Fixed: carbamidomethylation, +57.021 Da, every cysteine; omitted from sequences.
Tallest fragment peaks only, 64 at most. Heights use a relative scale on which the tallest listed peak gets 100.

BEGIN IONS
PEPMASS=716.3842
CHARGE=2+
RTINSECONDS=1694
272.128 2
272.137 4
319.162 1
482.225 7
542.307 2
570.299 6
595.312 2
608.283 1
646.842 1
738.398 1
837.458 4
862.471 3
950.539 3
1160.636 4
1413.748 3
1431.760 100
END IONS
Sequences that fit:
* RN[+0.9840]GQIPAVIYGDK - 0.99
Error: +1.4 ppm
Species: Brucella abortus
Measured neutral mass: 1430.754 Da
Matched peaks: {"1431.760": "precursor", "482.225": "y4", "570.299": "b5", "837.458": "b8", "1160.636": "y11", "272.137": "b2", "950.539": "b9", "862.471": "y8", "595.312": "y5", "542.307": "a5", "319.162": "y3", "738.398": "b7"}

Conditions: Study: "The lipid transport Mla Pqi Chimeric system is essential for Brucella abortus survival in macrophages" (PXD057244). The biological material was derived from Brucella abortus. Conditions of this sample: material: cell lysate; extract: Strep-tag affinity pull-down of MpcA (MagStrep XT beads). Digestion of the proteins employed trypsin. Tandem mass spectra were obtained on timsTOF Pro.